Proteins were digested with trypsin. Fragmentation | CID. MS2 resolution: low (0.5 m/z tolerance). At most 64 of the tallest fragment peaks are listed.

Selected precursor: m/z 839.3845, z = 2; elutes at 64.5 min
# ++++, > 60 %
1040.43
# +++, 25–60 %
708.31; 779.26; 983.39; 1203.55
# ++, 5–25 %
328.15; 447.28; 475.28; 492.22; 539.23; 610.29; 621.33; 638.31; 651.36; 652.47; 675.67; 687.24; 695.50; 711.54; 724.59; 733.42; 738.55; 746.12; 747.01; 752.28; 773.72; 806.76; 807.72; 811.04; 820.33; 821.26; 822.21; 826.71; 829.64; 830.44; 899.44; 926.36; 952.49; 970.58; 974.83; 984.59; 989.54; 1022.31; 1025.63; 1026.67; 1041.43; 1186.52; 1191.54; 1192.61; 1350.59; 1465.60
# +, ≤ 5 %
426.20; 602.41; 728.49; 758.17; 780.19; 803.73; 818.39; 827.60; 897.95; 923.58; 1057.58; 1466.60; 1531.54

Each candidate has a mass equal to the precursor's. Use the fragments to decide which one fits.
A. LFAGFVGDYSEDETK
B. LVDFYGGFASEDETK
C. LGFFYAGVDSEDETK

It is B, LVDFYGGFASEDETK. Count of matched b and y ions: 8 for A, 23 for B and 7 for C.

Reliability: confident
Interpreted peaks: y4 at 492.22; y5 at 621.33; y6 at 708.31; y7 at 779.26; y8 at 926.36; y9 at 983.39; y10 at 1040.43; y11 at 1203.55; y11++ at 602.41; y12 at 1350.59; y13 at 1465.60; y13++ at 733.42; b3 at 328.15; b4 at 475.28; b5 at 638.31; b7 at 752.28; b8 at 899.44; b9 at 970.58; b10 at 1057.58; b14 at 1531.54; b9-H2O at 952.49; a4 at 447.28; a5 at 610.29; y7 iso1 at 780.19; y9 iso1 at 984.59; y10 iso1 at 1041.43; y13 iso1 at 1466.60